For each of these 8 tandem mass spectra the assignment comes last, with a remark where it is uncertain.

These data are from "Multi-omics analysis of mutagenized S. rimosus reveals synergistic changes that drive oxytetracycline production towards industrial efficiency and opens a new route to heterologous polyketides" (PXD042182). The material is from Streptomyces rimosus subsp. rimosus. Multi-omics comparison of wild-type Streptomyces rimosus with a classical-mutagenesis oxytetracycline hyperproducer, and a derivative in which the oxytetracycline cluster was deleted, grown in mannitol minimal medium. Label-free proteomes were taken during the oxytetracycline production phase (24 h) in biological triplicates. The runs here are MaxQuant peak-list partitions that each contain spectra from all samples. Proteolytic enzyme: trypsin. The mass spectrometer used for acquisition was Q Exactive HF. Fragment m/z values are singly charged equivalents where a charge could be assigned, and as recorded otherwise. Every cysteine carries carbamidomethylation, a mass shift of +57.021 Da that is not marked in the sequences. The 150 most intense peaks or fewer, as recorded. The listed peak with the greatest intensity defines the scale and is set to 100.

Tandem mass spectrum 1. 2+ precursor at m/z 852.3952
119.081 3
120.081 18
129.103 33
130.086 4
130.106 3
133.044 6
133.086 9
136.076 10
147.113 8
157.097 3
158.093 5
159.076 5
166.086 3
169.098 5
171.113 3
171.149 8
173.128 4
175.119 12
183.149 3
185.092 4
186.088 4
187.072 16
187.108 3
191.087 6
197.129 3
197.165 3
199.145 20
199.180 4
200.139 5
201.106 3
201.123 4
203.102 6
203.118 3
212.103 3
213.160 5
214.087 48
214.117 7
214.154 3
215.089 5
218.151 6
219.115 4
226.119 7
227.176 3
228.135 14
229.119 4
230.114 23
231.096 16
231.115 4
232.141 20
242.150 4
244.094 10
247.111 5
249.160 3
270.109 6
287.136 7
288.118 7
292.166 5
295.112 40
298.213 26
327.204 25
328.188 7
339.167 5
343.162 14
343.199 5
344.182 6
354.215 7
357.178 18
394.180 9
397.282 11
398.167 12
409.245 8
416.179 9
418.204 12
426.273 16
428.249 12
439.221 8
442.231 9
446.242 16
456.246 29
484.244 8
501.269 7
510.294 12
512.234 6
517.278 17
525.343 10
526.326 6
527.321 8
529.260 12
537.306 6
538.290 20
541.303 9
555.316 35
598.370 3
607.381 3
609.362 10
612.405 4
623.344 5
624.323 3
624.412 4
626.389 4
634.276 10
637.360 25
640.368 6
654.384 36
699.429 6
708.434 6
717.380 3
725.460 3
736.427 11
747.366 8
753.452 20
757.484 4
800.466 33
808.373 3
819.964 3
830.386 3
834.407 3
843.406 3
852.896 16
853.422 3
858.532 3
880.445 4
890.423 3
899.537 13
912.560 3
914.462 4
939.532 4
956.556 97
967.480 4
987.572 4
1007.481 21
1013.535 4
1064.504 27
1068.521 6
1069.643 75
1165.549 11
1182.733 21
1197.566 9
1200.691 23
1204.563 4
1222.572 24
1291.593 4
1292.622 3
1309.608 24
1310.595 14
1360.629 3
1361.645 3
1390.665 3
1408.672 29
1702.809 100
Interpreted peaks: 295.112: b2 | 1408.672: y14 | 1064.504: y10 | 1309.608: y13 | 1222.572: y12 | 1007.481: y9 | 232.141: y2 | 120.081: imm(F) | 175.119: y1 | 418.204: y4 | 1165.549: y11 | 634.276: y6 | 136.076: imm(Y) | 394.180: b3 | 747.366: y7 | 158.093: y1-NH3 | 1204.563: y12-H2O | 231.115: b2-CH4SO | 1291.593: y13-H2O | 1390.665: y14-H2O | 1292.622: b13-CH4SO
Sequences that fit: {"FM[+15.9949]VSGTGPYLTDADGR selected as M+1": "99%"}
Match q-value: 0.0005 | Protein's organism: Streptomyces rimosus

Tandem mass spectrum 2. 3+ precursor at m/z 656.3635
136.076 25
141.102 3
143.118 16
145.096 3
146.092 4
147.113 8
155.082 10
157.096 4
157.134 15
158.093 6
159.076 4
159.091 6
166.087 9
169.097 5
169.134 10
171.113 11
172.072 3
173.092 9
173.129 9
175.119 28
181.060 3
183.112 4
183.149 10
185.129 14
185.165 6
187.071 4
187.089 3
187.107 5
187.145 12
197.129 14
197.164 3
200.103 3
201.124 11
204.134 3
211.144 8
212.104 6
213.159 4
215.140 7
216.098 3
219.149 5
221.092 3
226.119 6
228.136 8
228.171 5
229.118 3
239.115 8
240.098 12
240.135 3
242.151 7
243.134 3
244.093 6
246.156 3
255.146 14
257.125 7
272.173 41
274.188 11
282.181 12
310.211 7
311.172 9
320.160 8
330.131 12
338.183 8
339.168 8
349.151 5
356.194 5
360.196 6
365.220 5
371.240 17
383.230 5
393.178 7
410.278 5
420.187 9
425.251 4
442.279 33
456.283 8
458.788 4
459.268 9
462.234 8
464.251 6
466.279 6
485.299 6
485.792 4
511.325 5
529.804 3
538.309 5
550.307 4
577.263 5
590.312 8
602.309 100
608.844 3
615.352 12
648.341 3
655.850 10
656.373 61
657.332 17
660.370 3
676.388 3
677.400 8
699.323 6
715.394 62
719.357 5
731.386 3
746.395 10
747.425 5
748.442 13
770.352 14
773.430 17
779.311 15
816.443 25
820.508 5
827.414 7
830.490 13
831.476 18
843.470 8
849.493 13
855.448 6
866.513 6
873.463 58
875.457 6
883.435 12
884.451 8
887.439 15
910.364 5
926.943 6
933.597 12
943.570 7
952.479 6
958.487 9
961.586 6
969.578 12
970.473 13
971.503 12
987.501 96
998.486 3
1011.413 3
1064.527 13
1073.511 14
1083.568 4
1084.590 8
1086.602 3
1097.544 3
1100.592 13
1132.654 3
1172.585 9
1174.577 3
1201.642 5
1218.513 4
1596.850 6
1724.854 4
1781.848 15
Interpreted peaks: 602.309: y5 | 987.501: y9 | 715.394: y6 | 873.463: y8 | 272.173: y2 | 442.279: y4 | 175.119: y1 | 816.443: y7 | 371.240: y3 | 143.118: int. AV-CO | 157.134: int. LA-CO | 185.129: int. LA | 197.129: int. VP | 255.146: y2-NH3 | 970.473: y9-NH3 | 1100.592: y10 | 748.442: b7-NH3 | 849.493: b8-NH3 | 187.145: int. TL-CO | 240.098: b2-NH3 | 282.181: int. PLA | 171.113: int. AV | 169.134: int. VP-CO | 183.149: int. PL-CO | 155.082: int. AT-H2O | 173.092: int. AT | 228.136: int. QV | 239.115: b2-H2O | 677.400: b6-NH3 | 211.144: int. PL | 338.183: b3-H2O | 339.168: b3-NH3 | 257.125: b2 | 215.140: int. TL | 466.279: b4-H2O | 158.093: y1-NH3 | 855.448: y8-H2O | 866.513: b8 | 961.586: b9-H2O | 410.278: int. KPLA | 1201.642: y11 | 383.230: int. PLAT | 228.171: int. VK | 356.194: b3 | 1083.568: y10-NH3 | 425.251: y4-NH3 | 159.076: int. GT | 145.096: int. AT-CO | 172.072: int. NG | 1132.654: b11-H2O
Sequences that fit: {"QQVKPLATLNGTLCAVPR selected as M+1": "90%"}
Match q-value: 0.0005 | Protein's organism: Streptomyces rimosus

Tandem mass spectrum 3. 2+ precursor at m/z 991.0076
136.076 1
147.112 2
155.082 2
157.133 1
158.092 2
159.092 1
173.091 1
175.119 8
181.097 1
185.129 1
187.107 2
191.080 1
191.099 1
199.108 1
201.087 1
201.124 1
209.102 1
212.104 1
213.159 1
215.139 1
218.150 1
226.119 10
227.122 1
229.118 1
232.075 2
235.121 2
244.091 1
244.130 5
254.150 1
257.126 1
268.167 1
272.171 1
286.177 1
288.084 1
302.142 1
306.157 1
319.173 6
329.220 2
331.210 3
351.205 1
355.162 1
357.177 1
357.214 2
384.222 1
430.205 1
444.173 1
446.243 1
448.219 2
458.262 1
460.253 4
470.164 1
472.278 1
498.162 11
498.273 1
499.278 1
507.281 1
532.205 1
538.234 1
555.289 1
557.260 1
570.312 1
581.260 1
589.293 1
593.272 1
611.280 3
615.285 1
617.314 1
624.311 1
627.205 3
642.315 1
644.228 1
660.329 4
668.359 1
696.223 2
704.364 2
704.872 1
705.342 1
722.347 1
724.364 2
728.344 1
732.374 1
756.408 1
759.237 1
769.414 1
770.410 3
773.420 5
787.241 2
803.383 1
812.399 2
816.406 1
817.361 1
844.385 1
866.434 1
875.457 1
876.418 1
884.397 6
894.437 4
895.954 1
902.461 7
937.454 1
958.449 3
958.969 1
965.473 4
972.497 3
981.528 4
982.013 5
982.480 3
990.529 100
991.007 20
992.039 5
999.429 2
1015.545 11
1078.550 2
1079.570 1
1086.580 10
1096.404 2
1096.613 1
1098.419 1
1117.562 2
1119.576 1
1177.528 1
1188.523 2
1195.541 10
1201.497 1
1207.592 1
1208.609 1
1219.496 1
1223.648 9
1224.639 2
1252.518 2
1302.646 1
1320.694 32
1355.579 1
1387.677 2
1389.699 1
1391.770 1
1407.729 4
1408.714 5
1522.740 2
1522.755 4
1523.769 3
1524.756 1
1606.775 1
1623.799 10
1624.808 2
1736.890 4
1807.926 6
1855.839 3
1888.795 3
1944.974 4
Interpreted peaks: 1320.694: b13 | 1015.545: y9 | 1086.580: y10 | 1623.799: y15 | 226.119: b3-H2O | 1223.648: y11 | 175.119: y1 | 902.461: y8 | 1807.926: y17 | 773.420: y7 | 244.130: b3 | 1407.729: y13 | 894.437: b9 | 660.329: b7 | 1736.890: y16 | 1522.755: y14 | 460.253: y4 | 965.473: b10 | 331.210: y3 | 1523.769: y14 isotope | 1624.808: y15 isotope | 155.082: b2-H2O | 235.121: int. PH | 812.399: y15(2+) | 357.214: b4 | 704.364: y13(2+) | 329.220: a4 | 158.092: y1-NH3 | 1078.550: b11 | 173.091: b2 | 642.315: b7-H2O | 589.293: y5 | 1207.592: b12 | 499.278: y9-H2O(2+) | 458.262: b5 | 185.129: int. AL | 286.177: int. TAL | 215.139: int. LT | 704.872: y13(2+) isotope | 209.102: int. HA | 268.167: int. TAL-H2O | 895.954: y17-NH3(2+) | 201.087: int. AE | 306.157: int. PHA | 157.133: int. AL-CO | 866.434: a9 | 876.418: b9-H2O | 1389.699: y13-H2O | 816.406: b16-H2O(2+) | 227.122: b3-H2O isotope | 1606.775: y15-NH3
Sequences that fit: {"ATALTDSPHAIELAEEGVR selected as M+1": "99%"}
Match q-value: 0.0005 | Protein's organism: Streptomyces rimosus

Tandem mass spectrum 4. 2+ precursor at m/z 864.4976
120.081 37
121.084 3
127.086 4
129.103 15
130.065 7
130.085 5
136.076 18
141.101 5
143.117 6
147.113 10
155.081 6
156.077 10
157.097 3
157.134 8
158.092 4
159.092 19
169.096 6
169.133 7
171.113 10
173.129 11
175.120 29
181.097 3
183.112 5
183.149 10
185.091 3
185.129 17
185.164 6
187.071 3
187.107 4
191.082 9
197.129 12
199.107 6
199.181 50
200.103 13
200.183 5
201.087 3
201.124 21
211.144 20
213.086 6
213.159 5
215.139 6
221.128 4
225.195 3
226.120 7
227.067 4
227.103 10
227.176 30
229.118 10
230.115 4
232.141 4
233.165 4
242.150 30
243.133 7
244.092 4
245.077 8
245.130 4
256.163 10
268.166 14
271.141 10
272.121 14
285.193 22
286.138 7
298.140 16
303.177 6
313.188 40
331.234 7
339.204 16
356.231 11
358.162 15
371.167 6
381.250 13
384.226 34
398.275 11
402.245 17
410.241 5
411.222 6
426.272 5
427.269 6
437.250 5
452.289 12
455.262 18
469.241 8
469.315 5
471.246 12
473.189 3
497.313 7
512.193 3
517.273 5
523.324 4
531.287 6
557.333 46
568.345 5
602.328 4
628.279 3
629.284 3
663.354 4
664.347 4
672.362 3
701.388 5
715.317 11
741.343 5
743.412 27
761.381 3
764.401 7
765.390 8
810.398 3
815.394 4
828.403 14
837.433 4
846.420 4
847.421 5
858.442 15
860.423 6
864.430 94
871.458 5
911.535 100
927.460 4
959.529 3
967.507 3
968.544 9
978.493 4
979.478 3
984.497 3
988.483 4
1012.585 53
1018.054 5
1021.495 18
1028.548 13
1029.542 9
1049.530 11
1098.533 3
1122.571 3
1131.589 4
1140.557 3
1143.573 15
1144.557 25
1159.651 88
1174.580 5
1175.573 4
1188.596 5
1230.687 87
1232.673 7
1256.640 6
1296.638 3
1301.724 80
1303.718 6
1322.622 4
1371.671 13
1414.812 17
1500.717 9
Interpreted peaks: 911.535: y9 | 1159.651: y11 | 1230.687: y12 | 1301.724: y13 | 1012.585: y10 | 313.188: b4 | 120.081: imm(F) | 242.150: b3 | 175.120: y1 | 285.193: a4 | 201.124: int. EV-CO | 211.144: int. PL | 402.245: y4 | 1414.812: y14 | 185.129: b2 | 268.166: int. PLG | 381.250: int. PLGL | 200.103: int. AGA | 398.275: a5 | 183.149: int. PL-CO | 171.113: int. LG | 229.118: int. EV | 157.134: a2 | 497.313: b6 | 243.133: int. LE | 143.117: int. LG-CO | 215.139: int. LE-CO | 531.287: y5 | 303.177: y3 | 199.107: int. TP | 469.315: a6 | 701.388: y7 | 426.272: b5 | 568.345: b7 | 158.092: y1-NH3 | 232.141: y2 | 181.097: int. TP-H2O | 121.084: imm(F) isotope
Sequences that fit: {"LAGALAAFTPLGLEVAGR selected as M+1": "99%"}
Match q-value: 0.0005 | Protein's organism: Streptomyces rimosus

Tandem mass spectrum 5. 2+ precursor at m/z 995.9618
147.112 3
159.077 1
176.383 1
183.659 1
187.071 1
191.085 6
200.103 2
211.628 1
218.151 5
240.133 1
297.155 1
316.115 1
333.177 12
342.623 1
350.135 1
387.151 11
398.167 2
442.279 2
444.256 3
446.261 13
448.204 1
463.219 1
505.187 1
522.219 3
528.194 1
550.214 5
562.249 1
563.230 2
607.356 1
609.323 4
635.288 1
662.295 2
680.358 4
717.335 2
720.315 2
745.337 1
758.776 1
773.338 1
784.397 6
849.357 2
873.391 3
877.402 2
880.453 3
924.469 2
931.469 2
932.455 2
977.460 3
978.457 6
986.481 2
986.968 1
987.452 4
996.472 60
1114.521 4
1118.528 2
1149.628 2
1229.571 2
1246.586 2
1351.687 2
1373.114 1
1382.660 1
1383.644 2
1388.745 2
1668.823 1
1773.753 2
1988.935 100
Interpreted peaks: 333.177: y3 | 218.151: y2 | 1114.521: b11 | 987.452: precursor-NH3(2+) | 873.391: b9 | 147.112: y1 | 986.481: b10 | 1383.644: y12 | 1118.528: y10 | 200.103: b3 | 877.402: y8 | 662.295: y6 | 1246.586: y11 | 1773.753: b17 | 563.230: y5 | 717.335: a8 | 1229.571: y11-NH3 | 986.968: precursor-H2O(2+) | 448.204: y4 | 773.338: y7-NH3 | 745.337: b8
Sequences that fit: {"GAAASSYHQLQSQVN[+0.9840]DDAK": "99%"}
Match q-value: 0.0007 | Protein's organism: Streptomyces rimosus

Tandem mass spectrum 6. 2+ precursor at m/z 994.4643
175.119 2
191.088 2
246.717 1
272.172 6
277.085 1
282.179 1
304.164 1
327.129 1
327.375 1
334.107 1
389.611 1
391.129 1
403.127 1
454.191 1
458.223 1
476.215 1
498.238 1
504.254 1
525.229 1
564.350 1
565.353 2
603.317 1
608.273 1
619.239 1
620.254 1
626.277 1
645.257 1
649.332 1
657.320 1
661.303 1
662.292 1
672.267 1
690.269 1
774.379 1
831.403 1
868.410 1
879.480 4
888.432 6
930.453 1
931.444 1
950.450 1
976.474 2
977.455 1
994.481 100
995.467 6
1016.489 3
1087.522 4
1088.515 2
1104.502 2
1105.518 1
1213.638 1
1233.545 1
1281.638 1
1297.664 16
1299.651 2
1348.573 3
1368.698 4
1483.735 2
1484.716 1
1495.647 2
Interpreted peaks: 1297.664: y14 | 888.432: y10 | 1368.698: y15 | 1087.522: y12 | 1016.489: y11 | 1483.735: y16 | 175.119: y1 | 504.254: y5 | 619.239: b6 | 626.277: b7-CH4SO | 774.379: y8 | 831.403: y9 | 672.267: b7-H2O | 391.129: b4 | 277.085: b2 | 690.269: b7 | 649.332: y14(2+) | 334.107: b3 | 603.317: y6 | 327.129: b4-CH4SO | 282.179: int. API
Sequences that fit: {"M[+15.9949]EGGLDAPIAQGGGNVSGGQR selected as M+1": "90%"}
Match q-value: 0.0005 | Protein's organism: Streptomyces rimosus

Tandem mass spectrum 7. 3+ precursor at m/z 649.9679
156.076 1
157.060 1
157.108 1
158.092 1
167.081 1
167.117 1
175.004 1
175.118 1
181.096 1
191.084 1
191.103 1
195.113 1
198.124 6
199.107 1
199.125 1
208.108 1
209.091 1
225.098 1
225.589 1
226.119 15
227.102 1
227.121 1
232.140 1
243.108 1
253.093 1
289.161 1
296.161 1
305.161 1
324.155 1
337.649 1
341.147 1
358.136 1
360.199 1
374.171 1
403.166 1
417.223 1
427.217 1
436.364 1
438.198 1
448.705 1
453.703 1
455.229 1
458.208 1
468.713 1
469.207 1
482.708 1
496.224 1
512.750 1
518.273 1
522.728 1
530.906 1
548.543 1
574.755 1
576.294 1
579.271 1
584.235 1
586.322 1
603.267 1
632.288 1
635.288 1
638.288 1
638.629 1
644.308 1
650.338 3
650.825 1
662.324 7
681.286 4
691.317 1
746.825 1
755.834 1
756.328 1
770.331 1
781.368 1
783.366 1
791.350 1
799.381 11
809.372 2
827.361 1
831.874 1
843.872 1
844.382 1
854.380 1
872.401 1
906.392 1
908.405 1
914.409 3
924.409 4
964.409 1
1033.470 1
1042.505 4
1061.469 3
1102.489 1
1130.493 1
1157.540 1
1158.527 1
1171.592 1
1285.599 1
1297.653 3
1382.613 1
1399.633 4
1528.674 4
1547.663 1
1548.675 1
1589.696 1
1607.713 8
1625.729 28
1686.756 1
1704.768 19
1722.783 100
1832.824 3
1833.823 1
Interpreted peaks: 1722.783: y17 | 1625.729: y16 | 1704.768: y17-H2O | 226.119: b2 | 799.381: y9 | 1607.713: y16-H2O | 662.324: y8 | 198.124: a2 | 681.286: int. PPENQD | 1042.505: y11 | 1528.674: y15 | 1399.633: y14 | 1832.824: y18-H2O | 914.409: y10 | 227.121: b2 isotope | 417.223: y5 | 906.392: b8 | 1833.823: y18-H2O isotope | 518.273: y6 | 756.328: y15-NH3(2+) | 755.834: y15-H2O(2+) | 584.235: int. PENQD | 781.368: y9-H2O | 1157.540: y12 | 175.118: y1 | 324.155: int. PPE | 289.161: y3 | 691.317: y14-H2O(2+) | 209.091: b2-NH3 | 227.102: int. PE | 438.198: int. PPEN | 208.108: b2-H2O | 199.125: a2 isotope | 360.199: y4 | 199.107: int. PE-CO | 579.271: y12(2+) | 644.308: y8-H2O | 195.113: int. PP | 1285.599: y13 | 1382.613: y14-NH3 | 341.147: int. PEN | 469.207: int. PENQ | 243.108: int. NQ | 253.093: int. DH | 158.092: y1-NH3 | 512.750: y11-H2O(2+) | 305.161: b3-H2O | 448.705: y10-H2O(2+) | 167.117: int. PP-CO | 225.098: int. HS | 232.140: y2 | 358.136: int. NQD | 157.108: y1-H2O
Sequences that fit: {"PQPPENQDKDHSGTGAGGR": "99%"}
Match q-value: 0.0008 | Protein's organism: Streptomyces rimosus

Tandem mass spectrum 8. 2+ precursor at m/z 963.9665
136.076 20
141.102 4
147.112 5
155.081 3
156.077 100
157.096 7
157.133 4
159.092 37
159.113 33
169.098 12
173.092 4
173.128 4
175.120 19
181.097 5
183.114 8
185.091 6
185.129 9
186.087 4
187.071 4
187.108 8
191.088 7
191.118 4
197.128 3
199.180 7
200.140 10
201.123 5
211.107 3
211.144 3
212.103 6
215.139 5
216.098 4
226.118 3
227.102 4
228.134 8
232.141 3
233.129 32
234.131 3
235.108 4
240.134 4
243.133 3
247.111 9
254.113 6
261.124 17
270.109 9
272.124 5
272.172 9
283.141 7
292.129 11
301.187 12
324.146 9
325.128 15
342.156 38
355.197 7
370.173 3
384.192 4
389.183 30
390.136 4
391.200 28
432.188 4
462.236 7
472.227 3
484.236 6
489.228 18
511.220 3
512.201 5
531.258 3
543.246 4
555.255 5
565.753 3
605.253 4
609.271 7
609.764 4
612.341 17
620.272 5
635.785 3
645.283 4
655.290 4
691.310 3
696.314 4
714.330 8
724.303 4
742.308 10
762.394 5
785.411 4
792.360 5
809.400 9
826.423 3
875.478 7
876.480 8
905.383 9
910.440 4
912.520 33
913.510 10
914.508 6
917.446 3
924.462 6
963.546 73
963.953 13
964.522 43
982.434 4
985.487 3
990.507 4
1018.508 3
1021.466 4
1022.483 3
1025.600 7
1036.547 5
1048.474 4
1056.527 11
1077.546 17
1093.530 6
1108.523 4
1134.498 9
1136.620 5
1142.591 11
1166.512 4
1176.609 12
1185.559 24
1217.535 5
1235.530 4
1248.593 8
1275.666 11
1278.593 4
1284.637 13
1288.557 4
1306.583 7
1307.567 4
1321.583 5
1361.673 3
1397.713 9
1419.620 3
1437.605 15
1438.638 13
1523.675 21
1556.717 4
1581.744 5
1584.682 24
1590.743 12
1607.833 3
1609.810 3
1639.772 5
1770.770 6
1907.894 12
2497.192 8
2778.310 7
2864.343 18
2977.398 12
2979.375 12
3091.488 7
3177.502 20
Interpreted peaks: 1185.559: y11 | 175.120: y1 | 1284.637: y12 | 1056.527: y10 | 200.140: a2 | 272.172: y2 | 1397.713: y13 | 228.134: b2 | 484.236: y9-H2O(2+) | 512.201: b5-NH3 | 785.411: y7 | 985.487: y9 | 511.220: b5-H2O | 211.107: b2-NH3
Sequences that fit: {"QVDGELVEAAEAFGTHPR selected as M+1": "65%", "Q[+0.9840]VDGELVEAAEAFGTHPR": "15%", "GYPNGYVVSDLGTFPQGR": "10%"}